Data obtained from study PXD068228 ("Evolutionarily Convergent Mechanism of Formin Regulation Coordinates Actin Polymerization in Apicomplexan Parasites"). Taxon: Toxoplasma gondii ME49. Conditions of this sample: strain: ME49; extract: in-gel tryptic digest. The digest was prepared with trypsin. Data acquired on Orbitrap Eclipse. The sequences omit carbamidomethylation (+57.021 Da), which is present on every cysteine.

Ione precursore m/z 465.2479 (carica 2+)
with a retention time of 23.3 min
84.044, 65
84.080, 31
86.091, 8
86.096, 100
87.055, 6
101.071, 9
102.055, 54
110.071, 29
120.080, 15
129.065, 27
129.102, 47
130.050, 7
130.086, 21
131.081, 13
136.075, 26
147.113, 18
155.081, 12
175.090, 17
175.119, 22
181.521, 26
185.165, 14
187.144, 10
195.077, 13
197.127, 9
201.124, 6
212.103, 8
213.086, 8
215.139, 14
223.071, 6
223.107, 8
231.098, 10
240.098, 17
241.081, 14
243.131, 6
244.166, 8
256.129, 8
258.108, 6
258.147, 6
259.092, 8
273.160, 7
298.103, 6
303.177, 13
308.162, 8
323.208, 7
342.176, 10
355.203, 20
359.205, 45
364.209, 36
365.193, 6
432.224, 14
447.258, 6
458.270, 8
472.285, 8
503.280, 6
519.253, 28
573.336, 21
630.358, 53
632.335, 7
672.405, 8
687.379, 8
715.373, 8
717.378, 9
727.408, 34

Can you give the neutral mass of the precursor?
928.481 Da, i.e. (m/z − 1.00728) × 2.

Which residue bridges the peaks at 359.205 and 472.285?
Difference 113.080, in line with leucine or isoleucine (L/I) (residue mass 113.084).

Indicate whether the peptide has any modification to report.
Nope.

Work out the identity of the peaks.
86.10: immonium L/I, 175.09: a2+, 175.12: y1+, 256.13: internal PGT, 342.18: y3-NH3+, 355.20: y7-H2O++, 359.21: y3+, 364.21: y7++, 472.29: y4+, 573.34: y5+, 630.36: y6+, 727.41: y7+

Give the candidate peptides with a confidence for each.
MAPGTIPSR (confidence 99%)

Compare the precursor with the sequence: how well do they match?
Since the calculated m/z is 465.2473, the error works out to +1.3 ppm.

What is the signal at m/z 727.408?
m/z: 727.408 | Ion: y7+ | Description: the last 7 residues (PGTIPSR), charge 1+

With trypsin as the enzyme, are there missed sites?
Missed sites: 0.

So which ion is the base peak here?
Ion: immonium L/I. m/z: 86.096. Corresponds to the immonium ion of leucine or isoleucine.